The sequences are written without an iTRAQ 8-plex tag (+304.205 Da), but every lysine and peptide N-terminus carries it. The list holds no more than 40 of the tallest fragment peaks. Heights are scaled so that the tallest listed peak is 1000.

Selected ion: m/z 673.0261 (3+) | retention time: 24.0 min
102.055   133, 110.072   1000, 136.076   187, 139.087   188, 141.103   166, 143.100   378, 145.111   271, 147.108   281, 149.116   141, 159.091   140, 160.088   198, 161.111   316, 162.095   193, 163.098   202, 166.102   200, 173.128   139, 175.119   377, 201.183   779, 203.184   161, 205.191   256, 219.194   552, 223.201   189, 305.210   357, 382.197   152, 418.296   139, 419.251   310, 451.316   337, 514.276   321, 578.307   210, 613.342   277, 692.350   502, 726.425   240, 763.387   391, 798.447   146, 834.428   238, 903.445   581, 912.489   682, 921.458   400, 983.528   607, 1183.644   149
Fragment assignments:
102.055	Imm-E
110.072	Imm-H
175.119	y1+
305.210	cleaved tag
514.276	y4+
578.307	b3+
613.342	y5+
692.350	b4+
726.425	y6+
763.387	b5+
834.428	b6+
903.445	b7-H2O+
912.489	y8+
921.458	b7+
983.528	y9+
1183.644	y11+
Proposed sequence: SGENAASIAGELVTHTR - 99%
Modified residues: only the fixed ones
Monoisotopic mass: 2016.0543 Da
Intensity explained: 52%
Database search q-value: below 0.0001
Order not shown by the fragments: S1-E3, G10-E11, T14-T16

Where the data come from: Sample species: Acanthochromis polyacanthus. Experimental condition: material: whole brain; time: juvenile, 5 weeks old; extract: protein, tryptic peptides, SCX fractionated; mixed channels: control and elevated CO2 (short-term, long-term, inter-generational) for sensitive and tolerant parental phenotypes. Enzymatic digestion was performed using trypsin. Instrument | Q Exactive HF.